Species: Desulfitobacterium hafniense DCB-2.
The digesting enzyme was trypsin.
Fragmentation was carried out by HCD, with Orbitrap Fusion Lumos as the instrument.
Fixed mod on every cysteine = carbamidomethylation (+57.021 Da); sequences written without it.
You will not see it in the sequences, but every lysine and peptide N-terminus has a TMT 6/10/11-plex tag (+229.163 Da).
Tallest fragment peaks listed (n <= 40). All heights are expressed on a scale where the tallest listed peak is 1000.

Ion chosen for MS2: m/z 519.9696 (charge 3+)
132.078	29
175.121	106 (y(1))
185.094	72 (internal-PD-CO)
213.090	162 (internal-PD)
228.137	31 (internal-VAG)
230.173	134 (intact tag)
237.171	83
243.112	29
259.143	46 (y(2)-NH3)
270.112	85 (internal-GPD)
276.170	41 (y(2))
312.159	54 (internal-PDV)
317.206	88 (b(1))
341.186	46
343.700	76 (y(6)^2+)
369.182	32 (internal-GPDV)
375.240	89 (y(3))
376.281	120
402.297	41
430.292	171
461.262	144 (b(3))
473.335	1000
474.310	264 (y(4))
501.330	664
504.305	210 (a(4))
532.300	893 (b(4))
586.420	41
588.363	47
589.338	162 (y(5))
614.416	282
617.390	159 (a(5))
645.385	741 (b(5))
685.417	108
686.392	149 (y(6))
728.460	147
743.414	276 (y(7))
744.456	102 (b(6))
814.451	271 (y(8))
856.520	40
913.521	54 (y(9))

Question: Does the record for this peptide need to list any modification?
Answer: The answer is no.

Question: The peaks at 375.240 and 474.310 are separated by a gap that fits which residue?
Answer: For a gap of 99.070, the match is valine (V), with residue mass 99.068.

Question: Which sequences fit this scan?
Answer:
1. SSGAIVAGPDVVTR (near certain)

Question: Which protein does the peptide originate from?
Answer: Ribonuclease J (rnj, B8FQY7), residues 474 to 487.

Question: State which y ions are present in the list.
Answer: y1, y2, y3, y4, y5, y6, y7, y8 and y9.